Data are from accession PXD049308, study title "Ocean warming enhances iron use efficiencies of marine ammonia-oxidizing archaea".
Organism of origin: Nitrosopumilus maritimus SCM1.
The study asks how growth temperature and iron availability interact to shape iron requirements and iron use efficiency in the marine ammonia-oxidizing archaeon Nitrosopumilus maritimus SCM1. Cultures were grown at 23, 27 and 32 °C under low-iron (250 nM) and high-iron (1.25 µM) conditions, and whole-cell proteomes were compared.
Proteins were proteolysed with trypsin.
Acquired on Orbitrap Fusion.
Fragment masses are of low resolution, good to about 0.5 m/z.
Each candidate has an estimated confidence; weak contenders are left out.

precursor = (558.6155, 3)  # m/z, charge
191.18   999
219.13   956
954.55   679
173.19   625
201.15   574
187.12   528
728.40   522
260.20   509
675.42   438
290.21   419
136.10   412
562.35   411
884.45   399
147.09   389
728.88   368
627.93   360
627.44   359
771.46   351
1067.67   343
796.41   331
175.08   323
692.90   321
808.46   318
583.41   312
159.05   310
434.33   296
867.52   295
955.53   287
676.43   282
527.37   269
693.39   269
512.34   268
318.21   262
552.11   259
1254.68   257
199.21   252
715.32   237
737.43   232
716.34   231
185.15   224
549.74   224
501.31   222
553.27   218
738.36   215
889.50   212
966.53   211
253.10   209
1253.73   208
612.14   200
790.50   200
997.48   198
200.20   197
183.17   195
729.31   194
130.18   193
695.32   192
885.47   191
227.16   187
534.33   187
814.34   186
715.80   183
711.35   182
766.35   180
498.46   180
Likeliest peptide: FAAMGELSANVAHDLK
Reliability: 0.99
Competing matches: none
Modified residues: none
Monoisotopic mass: 1672.8243 Da
Precursor error: +0.2 ppm
Share of listed intensity explained: 41%
Bonds covered: 11 of 15
Species: Nitrosopumilus maritimus
Peaks accounted for: y1 = 147.09 | a2 = 191.18 | b2-H2O = 201.15 | b2 = 219.13 | y2 = 260.20 | b3 = 290.21 | y8^2 = 434.33 | y4 = 512.34 | y10^2 = 534.33 | y5 = 583.41 | y12^2 = 627.44 | y13^2 = 692.90 | y14^2 = 728.40 | y7 = 796.41 | y8 = 867.52 | y9 = 954.55 | y9 13C = 955.53 | y10 = 1067.67 | y12 = 1253.73